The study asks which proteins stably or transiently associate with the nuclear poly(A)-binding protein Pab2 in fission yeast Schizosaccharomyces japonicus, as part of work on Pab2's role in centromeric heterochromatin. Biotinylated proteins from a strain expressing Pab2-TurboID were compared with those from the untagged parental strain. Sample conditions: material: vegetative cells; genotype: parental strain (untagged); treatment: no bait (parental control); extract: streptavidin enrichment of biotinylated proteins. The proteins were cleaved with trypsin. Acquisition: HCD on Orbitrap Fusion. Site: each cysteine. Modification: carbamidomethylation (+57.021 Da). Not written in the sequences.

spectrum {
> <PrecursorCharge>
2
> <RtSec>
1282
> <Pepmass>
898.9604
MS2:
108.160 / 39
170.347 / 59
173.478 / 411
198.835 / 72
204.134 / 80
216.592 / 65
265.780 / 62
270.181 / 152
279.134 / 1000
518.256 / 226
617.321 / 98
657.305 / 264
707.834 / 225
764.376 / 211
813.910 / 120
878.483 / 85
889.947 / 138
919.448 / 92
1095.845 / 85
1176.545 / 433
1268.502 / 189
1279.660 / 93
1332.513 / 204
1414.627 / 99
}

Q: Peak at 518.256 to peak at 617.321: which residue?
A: The two peaks differ by 99.065; this matches valine (V), residue mass 99.068.

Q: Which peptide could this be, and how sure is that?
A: AVVITHGAESTNVAQDGK
Chance of being right: 0.99

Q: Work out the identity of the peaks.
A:
204.13,y2+
518.26,y5+
617.32,y6+
919.45,y9+
1176.55,y12+
657.31,y13++
707.83,y14++
764.38,y15++
813.91,y16++
270.18,b3+
878.48,b9+
1279.66,b13+
889.95,prec-H2O++

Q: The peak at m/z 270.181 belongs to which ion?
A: The m/z 270.181 peak is b3+, meaning the first 3 residues (AVV), charge 1+.